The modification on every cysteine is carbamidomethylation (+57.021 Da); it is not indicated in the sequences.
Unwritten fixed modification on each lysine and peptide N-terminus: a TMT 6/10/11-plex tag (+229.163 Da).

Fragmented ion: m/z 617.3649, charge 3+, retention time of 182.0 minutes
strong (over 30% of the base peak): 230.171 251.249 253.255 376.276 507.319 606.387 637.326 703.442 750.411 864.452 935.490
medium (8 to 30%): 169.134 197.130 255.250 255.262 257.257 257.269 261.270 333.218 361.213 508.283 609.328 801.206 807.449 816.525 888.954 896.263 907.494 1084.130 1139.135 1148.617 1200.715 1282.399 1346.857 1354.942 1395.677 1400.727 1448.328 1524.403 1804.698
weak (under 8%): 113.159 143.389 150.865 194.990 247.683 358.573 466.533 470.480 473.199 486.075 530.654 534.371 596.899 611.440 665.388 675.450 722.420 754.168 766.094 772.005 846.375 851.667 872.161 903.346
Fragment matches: 864.452 (b5+); 637.326 (b3+); 750.411 (b4+); 703.442 (y4+); 507.319 (y2+); 935.490 (b6+); 606.387 (y3+); 376.276 (y1+); 230.171 (tag ion); 169.134 (int. PV-CO); 508.283 (b2+); 907.494 (a6+); 816.525 (y5+); 333.218 (a1+); 361.213 (b1+); 609.328 (a3+); 197.130 (int. PV); 722.420 (a4+)
Sequence: MFELNAVLPVMK, probability 99%
PTMs: only the fixed ones | Formula: C80[13C]8H146N16[15N]2O20S2 | Neutral mass: 1849.073 Da | Order taken from the database: none

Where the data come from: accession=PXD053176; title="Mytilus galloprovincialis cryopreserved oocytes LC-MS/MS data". Sample source (organism): Mytilus galloprovincialis. Proteins were cut into peptides with trypsin. The instrument used was LTQ Orbitrap Elite.